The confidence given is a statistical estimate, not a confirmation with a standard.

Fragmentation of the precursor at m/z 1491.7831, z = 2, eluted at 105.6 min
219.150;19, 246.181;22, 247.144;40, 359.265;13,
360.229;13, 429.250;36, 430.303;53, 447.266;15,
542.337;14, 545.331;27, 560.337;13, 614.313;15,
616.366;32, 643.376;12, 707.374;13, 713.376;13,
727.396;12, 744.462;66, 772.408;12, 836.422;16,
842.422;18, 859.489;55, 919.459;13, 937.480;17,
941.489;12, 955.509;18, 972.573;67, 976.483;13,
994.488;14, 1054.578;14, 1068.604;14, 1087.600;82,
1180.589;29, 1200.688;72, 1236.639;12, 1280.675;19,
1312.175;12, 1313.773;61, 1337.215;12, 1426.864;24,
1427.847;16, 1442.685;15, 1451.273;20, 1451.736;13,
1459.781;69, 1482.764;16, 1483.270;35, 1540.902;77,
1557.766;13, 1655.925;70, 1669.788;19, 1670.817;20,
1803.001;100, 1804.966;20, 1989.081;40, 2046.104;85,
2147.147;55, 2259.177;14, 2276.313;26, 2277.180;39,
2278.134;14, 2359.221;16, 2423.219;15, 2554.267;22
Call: VFLSLM(ox)ETGWFDNLLLDIDKADAIVK
Assignment confidence: secure
Other candidates: n/a
Formula: C138H216N30O41S
Calculated mass: 2981.5460 Da
Share of listed intensity explained: 79%
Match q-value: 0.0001
Fragment annotation: 246.181 y2, 359.265 y3, 430.303 y4, 545.331 y5, 616.366 y6, 744.462 y7, 859.489 y8, 972.573 y9, 1087.600 y10, 1200.688 y11, 1313.773 y12, 1426.864 y13, 1540.902 y14, 1655.925 y15, 1803.001 y16, 1989.081 y17, 2046.104 y18, 2147.147 y19, 2423.219 y21, 1312.175 y23^2, 247.144 b2, 360.229 b3, 447.266 b4, 560.337 b5, 707.374 b6, 836.422 b7, 937.480 b8, 994.488 b9, 1180.589 b10, 1442.685 b12, 1669.788 b14, 2259.177 y20-NH3, 2359.221 y21-CH4SO, 429.250 b4-H2O, 542.337 b5-H2O, 919.459 b8-H2O, 976.483 b9-H2O, 219.150 a2, 1459.781 p-CH4SO^2, 1482.764 p-H2O^2, 1483.270 p-NH3^2

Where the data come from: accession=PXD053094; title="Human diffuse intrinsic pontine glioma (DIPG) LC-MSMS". Material from Homo sapiens was analysed. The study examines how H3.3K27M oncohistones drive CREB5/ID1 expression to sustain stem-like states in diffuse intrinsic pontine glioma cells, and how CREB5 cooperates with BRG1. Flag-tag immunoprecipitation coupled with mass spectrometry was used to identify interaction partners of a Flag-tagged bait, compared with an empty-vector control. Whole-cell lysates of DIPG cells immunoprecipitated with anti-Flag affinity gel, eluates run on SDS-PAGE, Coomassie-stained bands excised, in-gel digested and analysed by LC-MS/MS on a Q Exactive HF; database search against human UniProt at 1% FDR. Recorded for this sample: material: anti-Flag immunoprecipitate from whole-cell lysate; extract: Flag affinity pull-down, SDS-PAGE gel bands. Peptides were produced with trypsin as the protease. Measured on Q Exactive HF (HCD).